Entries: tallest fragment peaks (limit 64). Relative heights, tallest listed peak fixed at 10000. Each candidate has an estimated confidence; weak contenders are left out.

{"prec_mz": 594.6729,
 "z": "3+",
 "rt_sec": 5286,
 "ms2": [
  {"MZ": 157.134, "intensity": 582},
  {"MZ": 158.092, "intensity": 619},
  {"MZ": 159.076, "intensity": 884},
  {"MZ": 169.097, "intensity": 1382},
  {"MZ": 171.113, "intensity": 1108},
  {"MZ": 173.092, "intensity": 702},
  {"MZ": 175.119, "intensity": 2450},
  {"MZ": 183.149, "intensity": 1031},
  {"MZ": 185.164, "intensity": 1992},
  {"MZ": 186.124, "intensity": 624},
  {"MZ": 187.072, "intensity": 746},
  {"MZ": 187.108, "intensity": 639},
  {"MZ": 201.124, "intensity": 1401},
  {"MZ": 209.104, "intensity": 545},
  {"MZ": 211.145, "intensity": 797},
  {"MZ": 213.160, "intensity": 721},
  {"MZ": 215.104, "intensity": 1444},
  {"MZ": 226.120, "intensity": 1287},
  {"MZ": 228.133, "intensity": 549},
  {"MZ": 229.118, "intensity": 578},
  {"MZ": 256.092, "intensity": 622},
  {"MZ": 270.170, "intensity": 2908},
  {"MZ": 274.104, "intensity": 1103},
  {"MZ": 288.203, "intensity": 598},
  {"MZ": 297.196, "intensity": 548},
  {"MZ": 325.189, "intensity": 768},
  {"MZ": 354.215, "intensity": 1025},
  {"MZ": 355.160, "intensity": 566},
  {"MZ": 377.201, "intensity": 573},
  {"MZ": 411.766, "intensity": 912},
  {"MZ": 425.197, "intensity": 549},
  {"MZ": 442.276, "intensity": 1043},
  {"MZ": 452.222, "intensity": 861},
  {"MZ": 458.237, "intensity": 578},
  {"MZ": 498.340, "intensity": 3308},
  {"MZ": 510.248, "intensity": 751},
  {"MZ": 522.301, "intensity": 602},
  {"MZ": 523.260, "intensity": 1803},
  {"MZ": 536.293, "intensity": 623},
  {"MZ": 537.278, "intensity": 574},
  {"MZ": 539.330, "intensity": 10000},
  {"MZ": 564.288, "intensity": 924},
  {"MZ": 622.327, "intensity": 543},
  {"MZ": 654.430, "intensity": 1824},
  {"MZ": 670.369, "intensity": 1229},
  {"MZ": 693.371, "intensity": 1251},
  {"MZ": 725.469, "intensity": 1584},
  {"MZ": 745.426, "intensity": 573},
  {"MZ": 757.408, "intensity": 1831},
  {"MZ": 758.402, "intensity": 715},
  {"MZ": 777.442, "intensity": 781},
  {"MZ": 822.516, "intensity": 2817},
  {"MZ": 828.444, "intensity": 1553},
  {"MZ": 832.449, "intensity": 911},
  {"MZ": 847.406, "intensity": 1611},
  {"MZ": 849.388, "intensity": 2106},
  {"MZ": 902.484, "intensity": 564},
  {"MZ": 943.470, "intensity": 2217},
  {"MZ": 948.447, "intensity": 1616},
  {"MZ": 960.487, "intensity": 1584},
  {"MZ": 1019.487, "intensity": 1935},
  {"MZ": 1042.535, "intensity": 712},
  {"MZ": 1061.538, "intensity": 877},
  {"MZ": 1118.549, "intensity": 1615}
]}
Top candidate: LNAQHPDALPAGVPIIR
Confidence: 0.99
Modified residues: none
Monoisotopic mass: 1780.9948 Da
Error: +1.2 ppm
Share of listed intensity explained: 29%
Backbone bonds with an ion: 9 of 16
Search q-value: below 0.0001
Source protein: 2-ketoacid reductase (ycdW, Q1LS72)
Residues: 74-90
Species: Cupriavidus metallidurans
Measured neutral mass: 1780.997 Da
Stretches of unproven order: L1-N2, A3-H5, P6-A8, G12-V13, P14-I15
Peak annotations:
* 175.119 = y1+
* 288.203 = y2+
* 498.340 = y4+
* 654.430 = y6+
* 725.469 = y7+
* 822.516 = y8+
* 411.766 = y8++
* 228.133 = b2+
* 564.288 = b5+
* 847.406 = b8+
* 960.487 = b9+
* 158.092 = y1-NH3+
* 943.470 = b9-NH3+
* 536.293 = a5+
* 226.120 = internal PAG
* 325.189 = internal PAGV

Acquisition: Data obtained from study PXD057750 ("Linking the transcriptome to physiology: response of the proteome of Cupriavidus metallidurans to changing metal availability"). The sample was taken from Cupriavidus metallidurans CH34. Cupriavidus metallidurans CH34 and its plasmid-free derivative AE104 were challenged with a toxic metal mix or starved of metals with EDTA and compared with untreated controls. Label-free bottom-up proteomics measured the proteome changes after 3 hours (1.5 cell duplications), in soluble and membrane fractions. Recorded for this sample: medium: Tris-buffered mineral salt medium with sodium gluconate. Digestion enzyme: trypsin. Which instrument and fragmentation? Orbitrap Exploris 480 and HCD.